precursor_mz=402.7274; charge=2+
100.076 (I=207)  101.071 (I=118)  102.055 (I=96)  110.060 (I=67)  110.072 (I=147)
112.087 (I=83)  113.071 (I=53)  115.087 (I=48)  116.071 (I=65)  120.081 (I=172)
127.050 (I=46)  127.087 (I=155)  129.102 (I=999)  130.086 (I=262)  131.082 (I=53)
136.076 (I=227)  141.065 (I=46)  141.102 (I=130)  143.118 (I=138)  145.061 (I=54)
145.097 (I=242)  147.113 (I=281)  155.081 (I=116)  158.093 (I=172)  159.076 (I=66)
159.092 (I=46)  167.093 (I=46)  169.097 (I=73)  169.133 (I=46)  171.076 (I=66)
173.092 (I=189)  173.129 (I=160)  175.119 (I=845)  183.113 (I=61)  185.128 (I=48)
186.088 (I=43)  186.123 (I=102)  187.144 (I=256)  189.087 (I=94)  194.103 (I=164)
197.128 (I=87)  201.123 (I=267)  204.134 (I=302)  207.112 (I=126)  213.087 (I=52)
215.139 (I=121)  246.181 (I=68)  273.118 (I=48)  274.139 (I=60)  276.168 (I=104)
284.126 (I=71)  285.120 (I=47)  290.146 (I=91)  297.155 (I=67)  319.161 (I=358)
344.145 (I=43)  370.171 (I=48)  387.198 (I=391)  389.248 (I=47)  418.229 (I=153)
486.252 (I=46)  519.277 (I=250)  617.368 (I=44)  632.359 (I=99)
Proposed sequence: ATLTVD[Carbamidomethyl]K (75%) / something unlisted (25%)
Measured neutral mass: 803.440 Da
What each peak is: 147.113 [y1], 319.161 [y2], 418.229 [y3], 519.277 [y4], 632.359 [y5], 173.092 [b2], 129.102 [y1-H2O], 130.086 [y1-NH3], 155.081 [b2-H2O], 145.097 [a2]

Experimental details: The sample comes from Homo sapiens. The peptides come from proteins digested with trypsin. Peptides were fragmented with HCD and the spectra were recorded on Q Exactive.